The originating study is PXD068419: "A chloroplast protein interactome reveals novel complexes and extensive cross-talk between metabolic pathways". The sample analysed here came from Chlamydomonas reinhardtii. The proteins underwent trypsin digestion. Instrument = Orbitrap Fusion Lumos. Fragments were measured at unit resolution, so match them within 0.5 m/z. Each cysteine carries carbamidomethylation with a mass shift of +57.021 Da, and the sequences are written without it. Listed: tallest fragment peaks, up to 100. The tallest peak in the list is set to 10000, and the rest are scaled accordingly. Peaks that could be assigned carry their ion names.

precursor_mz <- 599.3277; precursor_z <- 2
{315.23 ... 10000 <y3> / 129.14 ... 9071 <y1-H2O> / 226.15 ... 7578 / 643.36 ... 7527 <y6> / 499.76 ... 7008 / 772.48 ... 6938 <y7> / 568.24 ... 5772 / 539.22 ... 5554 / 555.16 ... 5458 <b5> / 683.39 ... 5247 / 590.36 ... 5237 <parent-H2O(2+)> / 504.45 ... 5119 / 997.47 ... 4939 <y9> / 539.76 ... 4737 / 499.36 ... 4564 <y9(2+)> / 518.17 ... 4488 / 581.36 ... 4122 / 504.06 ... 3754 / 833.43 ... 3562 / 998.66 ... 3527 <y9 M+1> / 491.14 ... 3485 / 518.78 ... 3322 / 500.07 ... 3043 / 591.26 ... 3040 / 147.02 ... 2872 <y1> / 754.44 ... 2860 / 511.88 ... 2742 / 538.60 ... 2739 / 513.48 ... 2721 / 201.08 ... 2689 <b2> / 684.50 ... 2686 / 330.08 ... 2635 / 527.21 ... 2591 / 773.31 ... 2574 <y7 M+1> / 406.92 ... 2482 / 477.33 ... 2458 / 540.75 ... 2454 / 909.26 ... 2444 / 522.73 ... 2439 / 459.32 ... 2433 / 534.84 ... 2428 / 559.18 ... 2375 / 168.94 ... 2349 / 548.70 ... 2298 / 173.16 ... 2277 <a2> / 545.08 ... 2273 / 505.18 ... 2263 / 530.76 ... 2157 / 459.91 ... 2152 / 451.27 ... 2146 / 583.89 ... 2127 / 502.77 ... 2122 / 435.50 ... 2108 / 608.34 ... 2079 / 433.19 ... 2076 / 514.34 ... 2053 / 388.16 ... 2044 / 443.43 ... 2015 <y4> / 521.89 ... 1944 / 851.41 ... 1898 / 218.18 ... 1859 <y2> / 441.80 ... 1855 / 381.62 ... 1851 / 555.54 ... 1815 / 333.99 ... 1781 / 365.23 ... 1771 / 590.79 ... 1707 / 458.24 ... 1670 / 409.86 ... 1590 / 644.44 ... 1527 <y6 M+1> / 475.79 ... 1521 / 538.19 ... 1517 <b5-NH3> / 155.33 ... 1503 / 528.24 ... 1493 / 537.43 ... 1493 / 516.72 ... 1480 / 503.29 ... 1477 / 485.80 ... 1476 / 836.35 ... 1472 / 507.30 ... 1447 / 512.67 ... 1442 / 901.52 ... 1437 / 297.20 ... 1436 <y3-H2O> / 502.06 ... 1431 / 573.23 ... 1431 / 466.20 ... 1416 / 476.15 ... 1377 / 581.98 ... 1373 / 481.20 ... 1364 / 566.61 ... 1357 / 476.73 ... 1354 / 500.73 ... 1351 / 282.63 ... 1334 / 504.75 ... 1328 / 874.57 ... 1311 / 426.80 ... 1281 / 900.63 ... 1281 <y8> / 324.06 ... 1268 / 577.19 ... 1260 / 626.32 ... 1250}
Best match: EAPKEEAKPAK
Posterior probability: 99%
Runners-up: none
Molecular formula: C52H88N14O18 | Calculated monoisotopic mass: 1196.6401 Da | Intensity explained: 28% | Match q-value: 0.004 | Protein's organism: Chlamydomonas reinhardtii | Observed mass: 1196.641 Da | Order not shown by the fragments: E1-A2, E6-A7